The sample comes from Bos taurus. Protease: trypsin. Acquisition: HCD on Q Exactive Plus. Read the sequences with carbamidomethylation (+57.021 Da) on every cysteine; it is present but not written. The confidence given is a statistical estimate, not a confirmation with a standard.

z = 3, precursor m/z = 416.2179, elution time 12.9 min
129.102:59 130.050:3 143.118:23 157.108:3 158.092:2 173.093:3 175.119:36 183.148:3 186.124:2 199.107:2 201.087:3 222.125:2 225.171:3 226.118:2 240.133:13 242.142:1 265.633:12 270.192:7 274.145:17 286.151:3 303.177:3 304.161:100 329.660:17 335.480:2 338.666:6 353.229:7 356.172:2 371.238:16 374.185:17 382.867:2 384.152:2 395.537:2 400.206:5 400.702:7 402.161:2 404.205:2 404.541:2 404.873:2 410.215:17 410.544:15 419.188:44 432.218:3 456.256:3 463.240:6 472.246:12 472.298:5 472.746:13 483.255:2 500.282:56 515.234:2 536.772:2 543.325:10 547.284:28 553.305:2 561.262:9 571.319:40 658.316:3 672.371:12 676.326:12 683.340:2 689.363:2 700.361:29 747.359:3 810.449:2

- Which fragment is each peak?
  175.12: y1 +R
304.16: y2 +E
419.19: y3 +N(deam)
547.28: y4 +K
274.15: y4++
676.33: y5 +E
338.67: y5++
747.36: y6 +A
374.19: y6++
270.19: b2 +RI
371.24: b3 +T
186.12: b3++
500.28: b4 +E
571.32: b5 +A
700.36: b6 +E
472.25: b8++ +KN(deam)
536.77: b9++ +E
157.11: y1-H2O
158.09: y1-NH3
286.15: y2-H2O
402.16: y3-NH3
265.63: y4-NH3++
658.32: y5-H2O
329.66: y5-H2O++
353.23: b3-H2O
483.26: b4-NH3
553.31: b5-H2O
683.34: b6-NH3
810.45: b7-H2O
463.24: b8-H2O++
543.33: a5
672.37: a6
410.22: parent-H2O+++
410.54: parent-NH3+++
173.09: int(EA-CO)
201.09: int(EA)
472.75: b8++ iso1

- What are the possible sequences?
  RITEAEKN(deam)ER
Probability correct: 99%
Next best: none

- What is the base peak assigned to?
  The peak at m/z 304.161 is y2: the last 2 residues (ER), charge 1+.

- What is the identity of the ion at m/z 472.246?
  The identity of the m/z 472.246 peak is b8++: the first 8 residues (RITEAEKN), charge 2+.

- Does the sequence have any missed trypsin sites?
  2, on the C-terminal side of R1 and K7.

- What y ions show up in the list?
  y1, y2, y3, y4, y5 and y6.